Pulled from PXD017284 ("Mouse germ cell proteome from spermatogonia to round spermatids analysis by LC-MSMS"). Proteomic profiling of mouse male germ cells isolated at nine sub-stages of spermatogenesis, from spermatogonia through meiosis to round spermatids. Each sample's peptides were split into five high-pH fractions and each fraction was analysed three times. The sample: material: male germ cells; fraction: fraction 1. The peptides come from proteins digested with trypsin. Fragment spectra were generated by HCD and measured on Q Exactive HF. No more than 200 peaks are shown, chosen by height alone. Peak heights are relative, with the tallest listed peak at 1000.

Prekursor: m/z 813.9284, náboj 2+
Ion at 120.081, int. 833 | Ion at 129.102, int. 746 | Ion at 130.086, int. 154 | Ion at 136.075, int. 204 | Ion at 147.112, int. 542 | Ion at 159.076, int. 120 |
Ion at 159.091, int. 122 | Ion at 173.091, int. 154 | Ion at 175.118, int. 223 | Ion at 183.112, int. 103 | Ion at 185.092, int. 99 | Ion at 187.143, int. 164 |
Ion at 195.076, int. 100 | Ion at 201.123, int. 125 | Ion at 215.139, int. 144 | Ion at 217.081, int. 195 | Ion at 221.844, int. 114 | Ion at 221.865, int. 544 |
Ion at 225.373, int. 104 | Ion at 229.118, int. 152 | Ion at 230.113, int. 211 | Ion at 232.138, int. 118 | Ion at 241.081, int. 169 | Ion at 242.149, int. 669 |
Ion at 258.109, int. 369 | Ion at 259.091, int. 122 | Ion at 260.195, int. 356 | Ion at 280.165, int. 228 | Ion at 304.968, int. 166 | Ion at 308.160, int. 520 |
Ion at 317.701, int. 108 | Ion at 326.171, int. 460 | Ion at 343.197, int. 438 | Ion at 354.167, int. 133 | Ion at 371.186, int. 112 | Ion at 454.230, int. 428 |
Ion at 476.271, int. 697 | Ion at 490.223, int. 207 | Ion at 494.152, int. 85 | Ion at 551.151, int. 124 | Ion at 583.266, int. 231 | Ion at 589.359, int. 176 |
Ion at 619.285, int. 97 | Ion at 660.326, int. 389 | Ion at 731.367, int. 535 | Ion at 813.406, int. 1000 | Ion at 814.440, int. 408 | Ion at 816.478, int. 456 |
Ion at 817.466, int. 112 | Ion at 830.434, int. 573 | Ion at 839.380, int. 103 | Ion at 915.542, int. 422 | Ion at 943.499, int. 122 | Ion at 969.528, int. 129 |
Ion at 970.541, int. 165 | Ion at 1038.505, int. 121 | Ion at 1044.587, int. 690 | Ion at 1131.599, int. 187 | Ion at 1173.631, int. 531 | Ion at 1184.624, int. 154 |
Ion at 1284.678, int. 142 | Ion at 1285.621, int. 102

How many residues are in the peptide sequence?
14 residues.

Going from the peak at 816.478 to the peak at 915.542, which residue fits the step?
The residue mass of valine (V) is 99.068, which matches the gap of 99.064.

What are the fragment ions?
147.112 y1; 260.195 y2; 476.271 y4; 589.359 y5; 816.478 y7; 915.542 y8; 1044.587 y9; 1173.631 y10; 326.171 b3; 454.230 b4; 583.266 b5; 1038.505 b9; 129.102 y1-H2O; 130.086 y1-NH3; 1284.678 y11-NH3; 195.076 b2-H2O; 308.160 b3-H2O; 185.092 a2; 343.197 int TLQ

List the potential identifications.
[Gln->pyro-Glu]-QTLQEEVNLLSELK, probability 99%

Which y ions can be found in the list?
y1, y2, y4, y5, y7, y8, y9 and y10.

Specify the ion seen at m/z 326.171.
m/z 326.171 is b3: the first 3 residues (QTL), charge 1+.

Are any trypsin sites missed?
It has none.

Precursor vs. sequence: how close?
That is an error of -5.5 ppm, since the calculated m/z is 813.9329.